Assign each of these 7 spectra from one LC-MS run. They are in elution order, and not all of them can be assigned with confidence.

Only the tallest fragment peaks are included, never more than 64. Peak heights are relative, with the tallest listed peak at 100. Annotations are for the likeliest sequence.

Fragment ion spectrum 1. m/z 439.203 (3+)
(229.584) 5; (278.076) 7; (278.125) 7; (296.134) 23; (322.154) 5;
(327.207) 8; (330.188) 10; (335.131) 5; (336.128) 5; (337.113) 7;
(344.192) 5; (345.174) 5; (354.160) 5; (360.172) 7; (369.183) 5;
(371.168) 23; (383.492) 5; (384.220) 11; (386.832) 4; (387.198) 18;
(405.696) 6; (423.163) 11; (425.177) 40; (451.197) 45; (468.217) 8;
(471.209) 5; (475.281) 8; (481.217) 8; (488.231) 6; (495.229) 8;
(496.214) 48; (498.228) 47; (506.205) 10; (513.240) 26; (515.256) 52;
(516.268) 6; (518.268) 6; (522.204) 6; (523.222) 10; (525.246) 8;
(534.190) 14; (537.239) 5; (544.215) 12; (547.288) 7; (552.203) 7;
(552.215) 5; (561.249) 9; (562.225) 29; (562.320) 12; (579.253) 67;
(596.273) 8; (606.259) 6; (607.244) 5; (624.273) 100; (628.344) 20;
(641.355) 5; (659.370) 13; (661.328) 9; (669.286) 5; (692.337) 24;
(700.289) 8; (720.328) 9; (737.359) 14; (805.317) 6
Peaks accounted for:
322.154 → y2+
451.197 → y3+
579.253 → y4+
692.337 → y5+
296.134 → b2+
425.177 → b3+
496.214 → b4+
624.273 → b5+
737.359 → b6+
369.183 → b6++
387.198 → y3-CH4SO+
515.256 → y4-CH4SO+
561.249 → y4-H2O+
562.225 → y4-NH3+
628.344 → y5-CH4SO+
278.125 → b2-H2O+
606.259 → b5-H2O+
607.244 → b5-NH3+
720.328 → b6-NH3+
360.172 → b6-H2O++
468.217 → a4+
596.273 → a5+
Shortlist:
#1 (cam)-THEAQIQEM(ox)R 20%
#2 TH(cam)EAQIQEM(ox)R 15%
Same sequence; the site is what is uncertain.

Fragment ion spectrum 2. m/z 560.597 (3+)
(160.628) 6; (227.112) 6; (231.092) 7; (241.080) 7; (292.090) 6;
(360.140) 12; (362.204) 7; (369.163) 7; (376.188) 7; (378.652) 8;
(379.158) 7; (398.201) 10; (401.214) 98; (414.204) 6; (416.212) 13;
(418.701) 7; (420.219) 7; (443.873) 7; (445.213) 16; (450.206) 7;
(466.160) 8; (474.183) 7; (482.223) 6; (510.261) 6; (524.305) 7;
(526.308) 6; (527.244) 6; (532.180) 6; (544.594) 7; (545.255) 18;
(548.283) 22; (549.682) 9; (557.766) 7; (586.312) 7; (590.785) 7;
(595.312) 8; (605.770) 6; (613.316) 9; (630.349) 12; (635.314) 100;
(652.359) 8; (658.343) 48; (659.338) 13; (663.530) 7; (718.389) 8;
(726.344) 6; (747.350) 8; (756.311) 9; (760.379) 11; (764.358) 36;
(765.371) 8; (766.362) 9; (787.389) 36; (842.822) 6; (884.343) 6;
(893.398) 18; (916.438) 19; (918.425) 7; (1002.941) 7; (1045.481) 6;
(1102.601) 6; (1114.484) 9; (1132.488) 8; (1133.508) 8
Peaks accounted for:
401.214 → y3+
548.283 → y4+
635.314 → y5+
764.358 → y6+
893.398 → y7+
416.212 → b3+
545.255 → b4+
658.343 → b5+
787.389 → b6+
916.438 → b7+
1045.481 → b8+
1132.488 → b9+
398.201 → b3-H2O+
527.244 → b4-H2O+
450.206 → b7-NH3++
1114.484 → b9-H2O+
630.349 → a5+
Shortlist:
#1 KTE(cam)ELEEESFPER 25%
#2 (cam)-KTEELEEESFPER 25%
#3 K(cam)TEELEEESFPER 10%
Same sequence; the site is what is uncertain.

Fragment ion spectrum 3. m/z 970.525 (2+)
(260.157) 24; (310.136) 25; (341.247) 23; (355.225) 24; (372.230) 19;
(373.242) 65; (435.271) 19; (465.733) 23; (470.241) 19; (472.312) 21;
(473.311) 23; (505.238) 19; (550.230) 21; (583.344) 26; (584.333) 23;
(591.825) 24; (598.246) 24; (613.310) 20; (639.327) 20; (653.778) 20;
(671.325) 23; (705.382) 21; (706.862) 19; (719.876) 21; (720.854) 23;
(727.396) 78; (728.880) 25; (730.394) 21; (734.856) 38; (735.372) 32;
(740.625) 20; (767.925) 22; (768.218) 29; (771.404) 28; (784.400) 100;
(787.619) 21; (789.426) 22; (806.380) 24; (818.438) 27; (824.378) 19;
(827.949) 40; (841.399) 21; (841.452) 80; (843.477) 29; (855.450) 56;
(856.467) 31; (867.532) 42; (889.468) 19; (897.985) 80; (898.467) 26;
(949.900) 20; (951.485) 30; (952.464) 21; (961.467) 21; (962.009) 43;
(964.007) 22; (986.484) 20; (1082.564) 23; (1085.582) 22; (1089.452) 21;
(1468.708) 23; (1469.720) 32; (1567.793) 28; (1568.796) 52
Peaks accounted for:
260.157 → y2+
373.242 → y3+
472.312 → y4+
730.394 → y6+
843.477 → y7+
1085.582 → y10+
727.396 → b6+
855.450 → b7+
1468.708 → b13+
734.856 → b13++
1567.793 → b14+
784.400 → b14++
583.344 → y5-H2O+
584.333 → y5-NH3+
951.485 → b9-H2O+
952.464 → b9-NH3+
962.009 → prec-NH3++
1469.720 → b13+ isotope
1568.796 → b14+ isotope
Shortlist:
#1 KLEDQLQGGQLEEVILQ 75%

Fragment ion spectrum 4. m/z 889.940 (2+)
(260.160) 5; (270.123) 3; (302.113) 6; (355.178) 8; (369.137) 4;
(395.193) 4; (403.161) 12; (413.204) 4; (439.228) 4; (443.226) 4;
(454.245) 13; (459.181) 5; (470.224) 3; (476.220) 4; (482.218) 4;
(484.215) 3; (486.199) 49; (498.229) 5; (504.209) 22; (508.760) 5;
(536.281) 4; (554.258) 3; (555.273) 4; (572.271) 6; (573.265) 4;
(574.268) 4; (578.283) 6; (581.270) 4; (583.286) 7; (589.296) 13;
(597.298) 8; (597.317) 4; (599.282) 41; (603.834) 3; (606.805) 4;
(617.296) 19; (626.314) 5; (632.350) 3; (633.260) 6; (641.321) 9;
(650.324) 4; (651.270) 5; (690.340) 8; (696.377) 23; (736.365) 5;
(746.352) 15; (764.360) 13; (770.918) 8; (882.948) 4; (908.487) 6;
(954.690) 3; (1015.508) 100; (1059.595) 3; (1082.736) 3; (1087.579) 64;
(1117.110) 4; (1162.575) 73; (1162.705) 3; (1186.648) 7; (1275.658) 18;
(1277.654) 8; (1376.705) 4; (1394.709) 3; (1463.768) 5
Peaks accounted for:
589.296 → y5+
690.340 → y6+
1015.508 → y9+
1162.575 → y10+
1275.658 → y11+
1376.705 → y12+
403.161 → b3+
504.209 → b4+
617.296 → b5+
764.360 → b6+
443.226 → y4-NH3+
572.271 → y5-NH3+
486.199 → b4-H2O+
599.282 → b5-H2O+
746.352 → b6-H2O+
736.365 → a6+
302.113 → DW internal
Shortlist:
#1 TDWTIFPLDTEDAVR 90%
Chemical formula: C80H119N19O27
Protein's organism: Homo sapiens
Residues whose order the peaks leave open: T1-W3, P7-D9, E11-R15

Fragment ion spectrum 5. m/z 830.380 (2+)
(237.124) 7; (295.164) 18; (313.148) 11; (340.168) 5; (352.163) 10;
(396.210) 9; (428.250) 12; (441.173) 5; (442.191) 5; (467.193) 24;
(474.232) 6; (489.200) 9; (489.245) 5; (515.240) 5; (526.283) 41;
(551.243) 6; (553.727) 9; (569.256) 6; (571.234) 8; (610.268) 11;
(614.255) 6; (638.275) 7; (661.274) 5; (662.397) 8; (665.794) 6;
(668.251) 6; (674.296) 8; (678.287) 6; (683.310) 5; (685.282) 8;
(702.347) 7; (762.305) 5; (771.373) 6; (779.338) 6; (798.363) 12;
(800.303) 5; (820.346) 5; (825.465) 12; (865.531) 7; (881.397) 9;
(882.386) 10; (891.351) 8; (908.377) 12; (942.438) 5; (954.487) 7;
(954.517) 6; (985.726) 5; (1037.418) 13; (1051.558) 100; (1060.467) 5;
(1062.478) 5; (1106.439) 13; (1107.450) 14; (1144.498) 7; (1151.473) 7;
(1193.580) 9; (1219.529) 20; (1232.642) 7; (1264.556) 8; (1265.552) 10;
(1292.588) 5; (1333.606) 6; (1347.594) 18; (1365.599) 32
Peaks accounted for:
295.164 → y2+
396.210 → y3+
1193.580 → y10+
352.163 → b3+
467.193 → b4+
678.287 → b6+
779.338 → b7+
908.377 → b8+
1037.418 → b9+
1151.473 → b10+
1264.556 → b11+
1365.599 → b12+
661.274 → b6-NH3+
762.305 → b7-NH3+
891.351 → b8-NH3+
1347.594 → b12-H2O+
313.148 → PNT internal
442.191 → PNTE internal
571.234 → PNTEE internal
685.282 → PNTEEN internal
1265.552 → b11+ isotope
Shortlist:
#1 GFFDPNTEENLTYL 99%
Chemical formula: C76H106N16O26
Residues whose order the peaks leave open: G1-F3, P5-N6, Y13-L14

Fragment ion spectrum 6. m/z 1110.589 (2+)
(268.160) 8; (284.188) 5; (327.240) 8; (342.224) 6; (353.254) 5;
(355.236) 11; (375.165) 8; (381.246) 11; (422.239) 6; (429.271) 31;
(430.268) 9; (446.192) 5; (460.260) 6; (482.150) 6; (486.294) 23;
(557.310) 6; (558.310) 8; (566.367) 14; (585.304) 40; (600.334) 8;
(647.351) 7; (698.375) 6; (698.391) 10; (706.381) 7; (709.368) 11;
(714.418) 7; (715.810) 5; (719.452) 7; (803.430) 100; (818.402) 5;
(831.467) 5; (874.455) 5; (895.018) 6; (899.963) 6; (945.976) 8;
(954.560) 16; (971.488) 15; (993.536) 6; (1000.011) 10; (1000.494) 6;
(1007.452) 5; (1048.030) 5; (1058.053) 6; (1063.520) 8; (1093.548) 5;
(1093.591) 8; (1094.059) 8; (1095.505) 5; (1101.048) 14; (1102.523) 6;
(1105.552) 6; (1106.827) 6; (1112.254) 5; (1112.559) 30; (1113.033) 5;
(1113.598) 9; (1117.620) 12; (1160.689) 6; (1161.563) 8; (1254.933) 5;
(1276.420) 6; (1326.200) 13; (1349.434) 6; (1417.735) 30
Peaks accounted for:
429.271 → y4+
486.294 → y5+
706.381 → y7+
803.430 → y8+
874.455 → y9+
355.236 → b4+
954.560 → b9+
1117.620 → b10+
1417.735 → b13+
971.488 → y10-NH3+
327.240 → a4+
375.165 → PGYG internal
585.304 → PGYGPI internal
Shortlist:
#1 LVAAPLFELYDNAPGYGPIIS 90%
Chemical formula: C106H158N22O30
Protein's organism: Homo sapiens
Residues whose order the peaks leave open: L1-A4, P5-L9, D11-N12, G15-Y16, P18-S21

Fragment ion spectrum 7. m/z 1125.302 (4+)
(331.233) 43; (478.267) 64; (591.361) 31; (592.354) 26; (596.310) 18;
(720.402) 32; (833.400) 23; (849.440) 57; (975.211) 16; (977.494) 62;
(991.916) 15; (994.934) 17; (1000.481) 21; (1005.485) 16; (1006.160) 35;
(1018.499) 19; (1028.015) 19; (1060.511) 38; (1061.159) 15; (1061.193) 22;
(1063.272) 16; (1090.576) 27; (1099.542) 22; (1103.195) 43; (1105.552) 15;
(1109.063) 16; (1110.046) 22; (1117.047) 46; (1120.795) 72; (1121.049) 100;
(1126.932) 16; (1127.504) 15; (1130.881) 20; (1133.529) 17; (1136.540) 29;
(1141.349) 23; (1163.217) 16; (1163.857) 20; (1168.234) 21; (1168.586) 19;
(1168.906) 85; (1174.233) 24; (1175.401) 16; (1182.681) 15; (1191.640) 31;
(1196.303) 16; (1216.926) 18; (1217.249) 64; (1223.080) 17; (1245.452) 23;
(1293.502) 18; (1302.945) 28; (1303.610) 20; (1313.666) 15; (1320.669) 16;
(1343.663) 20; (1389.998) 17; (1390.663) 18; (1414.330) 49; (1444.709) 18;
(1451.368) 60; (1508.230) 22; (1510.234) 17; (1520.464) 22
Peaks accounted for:
331.233 → y3+
478.267 → y4+
591.361 → y5+
720.402 → y6+
849.440 → y7+
977.494 → y8+
1090.576 → y9+
1191.640 → y10+
596.310 → y10++
1320.669 → y11+
1028.015 → b19++
1508.230 → b27++
1103.195 → b29+++
1217.249 → b32+++
1389.998 → b36+++
1451.368 → b38+++
1120.795 → prec-H2O++++
1121.049 → prec-NH3++++
Shortlist:
#1 QGVDADIN(deam)GLRQVLDNLTMEKSDLEMQYETLQEELM(ox)ALK 30%
#2 QGVDADINGLRQVLDNLTMEKSDLEMQYETLQEELM(ox)ALK isolated at M+1 20%
#3 QGVDADINGLRQVLDNLTMEKSDLEMQ(deam)YETLQEELM(ox)ALK 15%
#4 Q(deam)GVDADINGLRQVLDNLTMEKSDLEMQYETLQEELM(ox)ALK 10%

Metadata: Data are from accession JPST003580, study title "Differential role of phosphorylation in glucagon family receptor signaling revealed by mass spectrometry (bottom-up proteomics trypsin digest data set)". The biological material was derived from Homo sapiens. The digestion used trypsin.